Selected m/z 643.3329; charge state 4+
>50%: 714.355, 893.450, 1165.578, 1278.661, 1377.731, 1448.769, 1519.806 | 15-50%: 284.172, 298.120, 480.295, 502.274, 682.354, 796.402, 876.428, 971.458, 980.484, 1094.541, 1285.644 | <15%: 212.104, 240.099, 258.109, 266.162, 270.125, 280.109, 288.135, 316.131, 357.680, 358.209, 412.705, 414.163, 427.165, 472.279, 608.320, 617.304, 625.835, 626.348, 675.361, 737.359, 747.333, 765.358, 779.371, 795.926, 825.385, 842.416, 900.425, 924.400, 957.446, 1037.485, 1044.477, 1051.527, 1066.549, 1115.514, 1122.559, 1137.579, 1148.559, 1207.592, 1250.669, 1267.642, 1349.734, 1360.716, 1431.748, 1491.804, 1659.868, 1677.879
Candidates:
- KITAYHEGGHALVAAASPNSDPVHK: 0.99
Elemental formula: C113H176N34O35; Protein's organism: Streptomyces rimosus; Measured neutral mass: 2569.302 Da; Residues the ladder does not order: K1-H10, S20-D21, P22-V23, H24-K25
Fragment annotation:
| m/z | ion |
|---|---|
| 893.450 | y(8) |
| 1278.661 | b(12) |
| 1448.769 | b(14) |
| 1165.578 | b(11) |
| 1377.731 | b(13) |
| 1519.806 | b(15) |
| 480.295 | y(4) |
| 796.402 | y(7) |
| 1094.541 | b(10) |
| 980.484 | y(9) |
| 682.354 | y(6) |
| 876.428 | y(8)-NH3 |
| 284.172 | y(2) |
| 1137.579 | a(11) |
| 414.163 | internal PNSD |
| 795.926 | b(16)(2+) |
| 212.104 | internal PN |
| 266.162 | y(2)-H2O |
| 1659.868 | b(17)-H2O |
| 1250.669 | a(12) |
| 1349.734 | a(13) |
| 1148.559 | b(11)-NH3 |
| 779.371 | y(7)-NH3 |
| 1360.716 | b(13)-NH3 |
| 1051.527 | y(10) |
| 1677.879 | b(17) |
| 1491.804 | a(15) |
| 1066.549 | a(10) |
| 1122.559 | y(11) |
| 1431.748 | b(14)-NH3 |

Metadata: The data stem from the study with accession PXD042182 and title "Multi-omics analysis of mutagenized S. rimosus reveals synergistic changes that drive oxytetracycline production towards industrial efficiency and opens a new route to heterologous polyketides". Taxon: Streptomyces rimosus subsp. rimosus. Experimental condition: material: cells. The proteins had been digested by trypsin. Instrument used: Q Exactive HF. Fragment peaks have been charge-reduced to 1+ wherever their charge could be determined.